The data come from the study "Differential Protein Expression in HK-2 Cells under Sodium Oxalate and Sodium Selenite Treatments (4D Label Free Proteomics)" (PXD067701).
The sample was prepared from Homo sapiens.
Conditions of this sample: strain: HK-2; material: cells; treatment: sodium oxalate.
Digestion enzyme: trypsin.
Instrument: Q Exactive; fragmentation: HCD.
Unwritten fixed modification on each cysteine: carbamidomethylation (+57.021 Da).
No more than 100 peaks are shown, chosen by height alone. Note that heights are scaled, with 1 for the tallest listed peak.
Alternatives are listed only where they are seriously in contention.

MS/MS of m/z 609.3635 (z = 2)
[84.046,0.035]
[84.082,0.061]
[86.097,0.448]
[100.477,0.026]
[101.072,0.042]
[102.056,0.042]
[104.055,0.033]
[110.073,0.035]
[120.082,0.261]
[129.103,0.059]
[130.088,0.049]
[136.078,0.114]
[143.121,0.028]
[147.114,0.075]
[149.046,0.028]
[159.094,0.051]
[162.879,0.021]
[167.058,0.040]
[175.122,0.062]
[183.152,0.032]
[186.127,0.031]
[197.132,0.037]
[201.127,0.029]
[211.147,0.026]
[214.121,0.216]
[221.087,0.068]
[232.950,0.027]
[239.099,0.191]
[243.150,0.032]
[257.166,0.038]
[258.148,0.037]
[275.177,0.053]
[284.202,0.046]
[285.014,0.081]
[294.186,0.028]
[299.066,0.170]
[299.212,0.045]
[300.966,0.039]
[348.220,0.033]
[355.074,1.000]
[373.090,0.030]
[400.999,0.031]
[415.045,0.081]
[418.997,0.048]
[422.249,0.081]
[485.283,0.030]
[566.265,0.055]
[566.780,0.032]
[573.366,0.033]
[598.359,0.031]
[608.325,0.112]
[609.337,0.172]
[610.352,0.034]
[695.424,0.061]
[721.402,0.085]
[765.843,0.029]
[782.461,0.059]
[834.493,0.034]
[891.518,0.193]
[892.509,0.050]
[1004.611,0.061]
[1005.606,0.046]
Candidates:
#1 GGVLGLLWFQK	confident, 99%
Modifications: none; Elemental formula: C60H92N14O13; Calculated monoisotopic mass: 1216.6968 Da; Explained intensity: 39%; Cleavages seen: 7 of 10; Neutral mass: 1216.712 Da
Matched peaks: imm L/I (86.10), imm F (120.08), b3 (214.12), y7 (891.52), y5 (721.40), y3 (422.25), y1 (147.11), y8 (1004.61), imm K-NH3 (84.08), y1-H2O (129.10), y2 (275.18), imm W (159.09), y1-NH3 (130.09), int LGL (284.20), y8 isotope (1005.61), imm Q (101.07), y2-H2O (257.17), y2-NH3 (258.15), imm Q-NH3 (84.05), y6 (834.49), a3 (186.13)